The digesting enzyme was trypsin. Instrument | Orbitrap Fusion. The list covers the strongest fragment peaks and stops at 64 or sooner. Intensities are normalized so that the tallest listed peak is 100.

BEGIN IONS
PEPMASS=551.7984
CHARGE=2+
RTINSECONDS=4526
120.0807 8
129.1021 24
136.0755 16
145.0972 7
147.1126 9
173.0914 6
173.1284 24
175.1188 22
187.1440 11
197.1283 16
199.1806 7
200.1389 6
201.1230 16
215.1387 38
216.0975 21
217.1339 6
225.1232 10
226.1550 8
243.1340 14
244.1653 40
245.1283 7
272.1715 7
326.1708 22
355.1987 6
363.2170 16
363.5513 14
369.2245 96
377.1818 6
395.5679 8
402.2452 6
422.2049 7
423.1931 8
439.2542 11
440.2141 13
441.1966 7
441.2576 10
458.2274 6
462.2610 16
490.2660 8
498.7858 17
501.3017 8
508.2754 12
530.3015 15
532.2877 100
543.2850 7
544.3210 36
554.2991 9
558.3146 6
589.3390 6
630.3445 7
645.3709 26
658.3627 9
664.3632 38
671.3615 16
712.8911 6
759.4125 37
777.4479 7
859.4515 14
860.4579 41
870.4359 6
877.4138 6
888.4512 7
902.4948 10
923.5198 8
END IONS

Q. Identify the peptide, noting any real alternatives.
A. ELTNIYPPR (99%)

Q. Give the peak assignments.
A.
mz,ion
136.08,imm(Y)
175.12,y1
215.14,a2
216.10,TN internal
225.12,b2-H2O
243.13,b2
272.17,y2
326.17,b3-H2O
369.22,y3
440.21,b4-H2O
441.20,b4-NH3
458.23,b4
532.29,y4
543.29,prec-NH3²⁺
645.37,y5
759.41,y6
860.46,y7